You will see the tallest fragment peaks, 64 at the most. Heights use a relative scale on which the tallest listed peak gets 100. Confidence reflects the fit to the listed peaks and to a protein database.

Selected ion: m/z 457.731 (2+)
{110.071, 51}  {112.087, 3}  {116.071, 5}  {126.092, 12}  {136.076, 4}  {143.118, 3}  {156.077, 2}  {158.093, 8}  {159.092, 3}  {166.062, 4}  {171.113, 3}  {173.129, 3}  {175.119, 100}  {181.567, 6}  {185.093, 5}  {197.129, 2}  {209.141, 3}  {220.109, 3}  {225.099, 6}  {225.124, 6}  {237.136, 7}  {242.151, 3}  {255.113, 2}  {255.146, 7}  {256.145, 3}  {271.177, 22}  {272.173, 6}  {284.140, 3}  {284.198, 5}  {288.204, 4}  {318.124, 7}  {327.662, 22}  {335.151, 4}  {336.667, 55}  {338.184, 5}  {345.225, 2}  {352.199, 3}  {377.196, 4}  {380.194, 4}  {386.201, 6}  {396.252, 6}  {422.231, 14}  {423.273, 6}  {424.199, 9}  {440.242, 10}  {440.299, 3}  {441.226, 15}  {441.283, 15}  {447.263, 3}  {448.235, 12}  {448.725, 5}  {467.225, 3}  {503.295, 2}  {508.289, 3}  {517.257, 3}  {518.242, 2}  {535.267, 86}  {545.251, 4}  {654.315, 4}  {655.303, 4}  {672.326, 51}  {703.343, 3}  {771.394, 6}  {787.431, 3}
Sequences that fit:
#1 [Acetyl]-TVHSLC[Carbamidomethyl]R (prob. 90%)
Mods: acetylation on the N-terminus and carbamidomethylation on C6
Share of listed intensity explained: 70%
Bonds covered: 6 of 6
Protein's organism: Saccharomyces cerevisiae
What each peak is: 110.071 H immonium, 112.087 R-NH3 immonium, 116.071 a1, 158.093 y1-NH3, 175.119 y1, 209.141 int(VH-CO), 225.099 int(HS), 225.124 b2-H2O, 237.136 int(VH), 318.124 y2-NH3, 327.662 y5-H2O++, 335.151 y2, 336.667 y5++, 338.184 int(HSL), 352.199 a3, 377.196 y6-H2O++, 380.194 b3, 386.201 y6++, 448.235 y3, 448.725 p-H2O++, 467.225 b4, 517.257 y4-H2O, 518.242 y4-NH3, 535.267 y4, 654.315 y5-H2O, 655.303 y5-NH3, 672.326 y5, 771.394 y6

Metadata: Organism: Saccharomyces cerevisiae. The proteins had been digested by trypsin. Fragmentation by HCD; spectra measured on Orbitrap Eclipse.